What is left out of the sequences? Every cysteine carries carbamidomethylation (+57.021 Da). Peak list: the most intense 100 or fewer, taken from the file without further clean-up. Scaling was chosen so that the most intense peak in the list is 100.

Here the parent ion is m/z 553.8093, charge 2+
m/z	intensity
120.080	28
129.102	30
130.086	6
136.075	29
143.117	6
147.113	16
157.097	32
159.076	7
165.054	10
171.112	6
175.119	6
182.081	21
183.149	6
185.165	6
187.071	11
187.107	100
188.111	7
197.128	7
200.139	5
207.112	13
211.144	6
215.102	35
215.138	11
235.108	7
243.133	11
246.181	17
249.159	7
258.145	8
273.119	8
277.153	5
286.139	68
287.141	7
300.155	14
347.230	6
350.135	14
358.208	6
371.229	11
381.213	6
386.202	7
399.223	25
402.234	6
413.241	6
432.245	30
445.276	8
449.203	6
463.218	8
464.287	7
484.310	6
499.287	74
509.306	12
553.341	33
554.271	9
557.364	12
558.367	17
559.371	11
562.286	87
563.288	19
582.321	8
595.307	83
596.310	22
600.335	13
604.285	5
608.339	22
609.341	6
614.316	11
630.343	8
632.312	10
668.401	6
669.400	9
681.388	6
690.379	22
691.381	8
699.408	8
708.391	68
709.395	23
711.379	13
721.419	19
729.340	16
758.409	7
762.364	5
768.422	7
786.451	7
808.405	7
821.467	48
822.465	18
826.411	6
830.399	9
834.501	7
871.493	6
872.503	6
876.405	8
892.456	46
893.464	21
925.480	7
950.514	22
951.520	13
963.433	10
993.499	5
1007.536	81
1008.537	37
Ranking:
  VGELIYGEVK, 0.99
Error: +1.9 ppm | Share of listed intensity explained: 41% | Cleavages seen: 8 of 9 | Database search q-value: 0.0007
Peak annotations: y1 = 147.113; y2 = 246.181; y4 = 432.245; y5 = 595.307; y6 = 708.391; y8 = 950.514; y9 = 1007.536; b2 = 157.097; b3 = 286.139; b4 = 399.223; y1-NH3 = 130.086; y6-H2O = 690.379; y7-H2O++ = 402.234; b4-H2O = 381.213; a2 = 129.102; a3 = 258.145; a4 = 371.229; internal GEL = 300.155; internal YGE = 350.135; internal GELI = 413.241; internal YGEV = 449.203; internal IYGE = 463.218; Y immonium = 136.075; b3 M+1 = 287.141; y5 M+1 = 596.310; y6-H2O M+1 = 691.381; y6 M+1 = 709.395; y8 M+1 = 951.520; y9 M+1 = 1008.537
Likely co-fragmented peptide: LKGEATVSFDDPPSAK, charge 3, m/z 554.62; its peaks: b5 = 499.287; b6 = 600.335; y6 = 614.316; y7 = 729.340; y8 = 876.405; y9 = 963.433

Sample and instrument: For digestion, trypsin was used. The instrument in this experiment was LTQ Orbitrap; ions were fragmented by HCD.